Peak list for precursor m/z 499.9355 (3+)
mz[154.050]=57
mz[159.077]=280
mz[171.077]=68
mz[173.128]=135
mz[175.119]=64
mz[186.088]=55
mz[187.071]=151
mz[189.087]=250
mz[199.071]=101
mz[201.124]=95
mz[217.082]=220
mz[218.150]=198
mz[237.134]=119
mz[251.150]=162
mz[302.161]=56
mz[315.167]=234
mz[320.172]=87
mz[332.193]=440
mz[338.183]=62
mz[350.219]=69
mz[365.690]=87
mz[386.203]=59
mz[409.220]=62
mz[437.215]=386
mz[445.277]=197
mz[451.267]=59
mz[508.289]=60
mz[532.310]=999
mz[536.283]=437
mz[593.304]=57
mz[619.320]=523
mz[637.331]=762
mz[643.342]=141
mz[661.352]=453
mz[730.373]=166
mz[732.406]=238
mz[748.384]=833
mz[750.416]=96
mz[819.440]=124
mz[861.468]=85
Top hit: DAIHVTISESINAK 0.99
Mods: none
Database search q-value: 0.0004
Neutral mass: 1496.785 Da
Fragment assignments:
mz[154.050]=57 = ?
mz[159.077]=280 = a2
mz[171.077]=68 = ?
mz[173.128]=135 = ?
mz[175.119]=64 = ?
mz[186.088]=55 = internal NA
mz[187.071]=151 = b2
mz[189.087]=250 = internal SE-28
mz[199.071]=101 = internal SE-18
mz[201.124]=95 = y2-17
mz[217.082]=220 = internal SE
mz[218.150]=198 = y2
mz[237.134]=119 = internal HV
mz[251.150]=162 = internal IH
mz[302.161]=56 = ?
mz[315.167]=234 = y3-17
mz[320.172]=87 = internal HVT-18
mz[332.193]=440 = y3
mz[338.183]=62 = internal HVT
mz[350.219]=69 = internal IHV
mz[365.690]=87 = y7-18^2+
mz[386.203]=59 = internal SINA
mz[409.220]=62 = a4
mz[437.215]=386 = b4
mz[445.277]=197 = y4
mz[451.267]=59 = internal IHVT
mz[508.289]=60 = a5
mz[532.310]=999 = y5
mz[536.283]=437 = b5
mz[593.304]=57 = ?
mz[619.320]=523 = b6-18
mz[637.331]=762 = b6
mz[643.342]=141 = y6-18
mz[661.352]=453 = y6
mz[730.373]=166 = y7-18
mz[732.406]=238 = b7-18
mz[748.384]=833 = y7
mz[750.416]=96 = b7
mz[819.440]=124 = b8-18
mz[861.468]=85 = y8

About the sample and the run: Conditions of this sample: organism: Botrytis cinerea; strain: B05.10; material: mycelium; genotype: wild type; medium: YEPD; extract: anti-lactyllysine enriched tryptic peptides. Digestion protease: trypsin. The fragmentation method was HCD, and the measurements were made on Q Exactive HF.